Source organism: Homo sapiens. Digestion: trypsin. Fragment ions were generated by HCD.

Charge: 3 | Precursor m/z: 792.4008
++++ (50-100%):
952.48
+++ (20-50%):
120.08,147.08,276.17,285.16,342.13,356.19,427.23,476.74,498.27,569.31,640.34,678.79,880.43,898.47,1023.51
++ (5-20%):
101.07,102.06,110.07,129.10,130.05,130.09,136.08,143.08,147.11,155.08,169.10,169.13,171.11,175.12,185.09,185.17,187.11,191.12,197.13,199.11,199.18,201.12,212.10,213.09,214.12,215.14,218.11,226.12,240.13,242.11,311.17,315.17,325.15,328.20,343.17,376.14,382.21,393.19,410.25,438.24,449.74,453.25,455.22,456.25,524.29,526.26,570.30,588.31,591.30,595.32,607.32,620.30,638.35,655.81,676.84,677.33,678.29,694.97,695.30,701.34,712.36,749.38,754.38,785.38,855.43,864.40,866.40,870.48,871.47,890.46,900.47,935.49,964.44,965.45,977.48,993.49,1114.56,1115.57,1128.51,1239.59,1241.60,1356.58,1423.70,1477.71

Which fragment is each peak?
175.12 -> y1; 276.17 -> y2; 754.38 -> y6; 855.43 -> y7; 952.48 -> y8; 476.74 -> y8++; 1023.51 -> y9; 1477.71 -> y13; 410.25 -> b4; 638.35 -> b6; 785.38 -> b7; 393.19 -> b7++; 898.47 -> b8; 449.74 -> b8++; 498.27 -> b9++; 1239.59 -> b11; 620.30 -> b11++; 676.84 -> b12++; 1423.70 -> b13; 712.36 -> b13++; 870.48 -> a8; 342.13 -> PDE internal; 376.14 -> PMM[+15.9949] internal; 455.22 -> IPDE internal; 526.26 -> PDELA internal; 102.06 -> Imm-E; 136.08 -> Imm-Y

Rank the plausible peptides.
#1 GRPVPMM[+15.9949]IPDELAPTYSLDTR: fairly high, 90%
#2 GRPVPM[+15.9949]MIPDELAPTYSLDTR: very low, 5%
Localization is not certain.

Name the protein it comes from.
Echinoderm microtubule-associated protein-like 2 (EML2, O95834), residues 27 to 47.

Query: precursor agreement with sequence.
Theoretical m/z = 792.3960, thus error = +6.1 ppm.